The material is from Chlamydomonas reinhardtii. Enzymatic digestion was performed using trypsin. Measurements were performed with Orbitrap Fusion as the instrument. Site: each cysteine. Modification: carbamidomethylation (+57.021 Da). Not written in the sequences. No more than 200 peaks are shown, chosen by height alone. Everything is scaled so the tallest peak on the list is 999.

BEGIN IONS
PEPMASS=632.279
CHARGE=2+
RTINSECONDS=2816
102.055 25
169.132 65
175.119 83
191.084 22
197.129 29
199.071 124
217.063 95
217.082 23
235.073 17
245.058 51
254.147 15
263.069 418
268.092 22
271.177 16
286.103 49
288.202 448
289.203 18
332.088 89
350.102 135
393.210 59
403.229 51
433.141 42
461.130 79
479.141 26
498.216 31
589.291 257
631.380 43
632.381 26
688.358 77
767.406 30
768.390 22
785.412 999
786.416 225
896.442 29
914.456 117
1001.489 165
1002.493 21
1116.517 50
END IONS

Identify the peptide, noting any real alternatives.
M(ox)DSEPVGEDLR
Reliability: very high

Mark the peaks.
102.06: imm E, 169.13: int(PV-CO), 175.12: y(1), 197.13: int(PV), 199.07: b(2)-CH4SO, 217.08: int(SE), 235.07: a(2), 245.06: b(2)-H2O, 254.15: int(PVG), 263.07: b(2), 271.18: y(2)-NH3, 286.10: b(3)-CH4SO, 288.20: y(2), 289.20: y(2) 13C, 332.09: b(3)-H2O, 350.10: b(3), 393.21: y(7)^2, 403.23: y(3), 461.13: b(4)-H2O, 479.14: b(4), 498.22: int(PVGED), 589.29: y(5), 688.36: y(6), 767.41: y(7)-H2O, 768.39: y(7)-NH3, 785.41: y(7), 786.42: y(7) 13C, 896.44: y(8)-H2O, 914.46: y(8), 1001.49: y(9), 1002.49: y(9) 13C, 1116.52: y(10)

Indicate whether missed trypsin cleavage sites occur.
None.

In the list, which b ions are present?
b2, b3 and b4.

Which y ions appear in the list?
y1, y2, y3, y5, y6, y7, y8, y9 and y10.

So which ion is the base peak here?
m/z 785.412, ion y(7), the last 7 residues (PVGEDLR), charge 1+.